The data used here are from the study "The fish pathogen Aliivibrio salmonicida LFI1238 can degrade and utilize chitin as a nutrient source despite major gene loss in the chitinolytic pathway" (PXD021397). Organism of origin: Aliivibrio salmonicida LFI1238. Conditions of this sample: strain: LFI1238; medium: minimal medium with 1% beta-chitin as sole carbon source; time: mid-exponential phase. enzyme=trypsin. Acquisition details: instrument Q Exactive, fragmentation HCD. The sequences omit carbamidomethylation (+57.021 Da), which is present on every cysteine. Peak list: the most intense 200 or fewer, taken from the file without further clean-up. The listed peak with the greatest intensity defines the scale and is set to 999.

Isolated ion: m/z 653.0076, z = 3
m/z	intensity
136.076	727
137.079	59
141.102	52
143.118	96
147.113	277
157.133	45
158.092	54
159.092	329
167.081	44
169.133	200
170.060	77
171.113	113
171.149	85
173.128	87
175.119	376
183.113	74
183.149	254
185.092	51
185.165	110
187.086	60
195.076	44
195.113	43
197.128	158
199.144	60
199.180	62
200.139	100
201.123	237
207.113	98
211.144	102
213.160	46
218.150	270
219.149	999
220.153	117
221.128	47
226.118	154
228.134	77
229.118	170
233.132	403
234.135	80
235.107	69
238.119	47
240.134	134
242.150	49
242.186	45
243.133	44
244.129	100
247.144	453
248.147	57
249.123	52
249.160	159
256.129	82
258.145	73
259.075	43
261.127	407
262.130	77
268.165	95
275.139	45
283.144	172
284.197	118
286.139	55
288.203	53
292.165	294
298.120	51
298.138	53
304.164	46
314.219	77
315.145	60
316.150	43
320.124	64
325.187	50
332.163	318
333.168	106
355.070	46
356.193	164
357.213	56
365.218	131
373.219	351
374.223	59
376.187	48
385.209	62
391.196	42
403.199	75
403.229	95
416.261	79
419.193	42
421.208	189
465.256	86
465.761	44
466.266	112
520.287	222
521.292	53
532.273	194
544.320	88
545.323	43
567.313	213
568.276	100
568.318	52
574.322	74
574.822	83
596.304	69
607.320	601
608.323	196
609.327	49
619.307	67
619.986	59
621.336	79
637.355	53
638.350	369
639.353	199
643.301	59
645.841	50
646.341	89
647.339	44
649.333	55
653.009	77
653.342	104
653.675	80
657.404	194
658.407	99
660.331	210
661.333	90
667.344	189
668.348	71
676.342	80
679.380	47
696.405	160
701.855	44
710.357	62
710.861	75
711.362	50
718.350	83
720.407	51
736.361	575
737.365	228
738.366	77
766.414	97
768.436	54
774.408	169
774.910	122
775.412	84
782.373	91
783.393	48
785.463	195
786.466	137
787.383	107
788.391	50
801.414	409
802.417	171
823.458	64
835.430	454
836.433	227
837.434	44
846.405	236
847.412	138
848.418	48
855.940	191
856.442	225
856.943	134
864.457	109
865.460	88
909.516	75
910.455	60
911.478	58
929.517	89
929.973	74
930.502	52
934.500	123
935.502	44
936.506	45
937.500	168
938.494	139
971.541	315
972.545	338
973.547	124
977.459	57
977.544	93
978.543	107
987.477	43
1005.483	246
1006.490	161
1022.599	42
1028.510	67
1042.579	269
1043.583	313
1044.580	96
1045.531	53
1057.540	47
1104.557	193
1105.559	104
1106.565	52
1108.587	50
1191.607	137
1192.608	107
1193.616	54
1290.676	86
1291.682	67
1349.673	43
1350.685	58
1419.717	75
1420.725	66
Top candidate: VFYKEVFDKYATTFAK (0.99)
Modified residues: none; Molecular formula: C96H137N19O25; Share of listed intensity explained: 35%; Bond coverage: 14 of 15; From protein: Isocitrate dehydrogenase [NADP] (icd, B6EIM0); Taxon: Aliivibrio salmonicida; Stretches of unproven order: F7-D8
Fragment assignments: 147.113 [y1], 218.150 [y2], 365.218 [y3], 183.113 [y3 2+], 466.266 [y4], 567.313 [y5], 638.350 [y6], 801.414 [y7], 929.517 [y8], 465.256 [y8 2+], 1191.607 [y10], 596.304 [y10 2+], 1290.676 [y11], 645.841 [y11 2+], 1419.717 [y12], 710.357 [y12 2+], 774.408 [y13 2+], 855.940 [y14 2+], 619.986 [y15 3+], 247.144 [b2], 667.344 [b5], 766.414 [b6], 1028.510 [b8], 660.331 [b10 2+], 200.139 [y2-H2O], 201.123 [y2-NH3], 520.287 [b4-H2O], 649.333 [b5-H2O], 219.149 [a2], 639.353 [a5], 653.009 [precursor 3+], 357.213 [int KEV], 376.187 [int EVF], 391.196 [int FDK], 403.199 [int YKE-H2O], 421.208 [int YKE], 568.276 [int FYKE], 136.076 [imm Y], 137.079 [imm Y iso1], 220.153 [a2 iso1], 248.147 [b2 iso1], 465.761 [y8 2+ iso1], 521.292 [b4-H2O iso1], 568.318 [y5 iso1], 653.342 [precursor 3+ iso1], 653.675 [precursor 3+ iso2], 668.348 [b5 iso1], 710.861 [y12 2+ iso1], 711.362 [y12 2+ iso2], 774.910 [y13 2+ iso1], 775.412 [y13 2+ iso2], 802.417 [y7 iso1], 856.442 [y14 2+ iso1], 856.943 [y14 2+ iso2], 1192.608 [y10 iso1], 1193.616 [y10 iso2], 1291.682 [y11 iso1], 1420.725 [y12 iso1]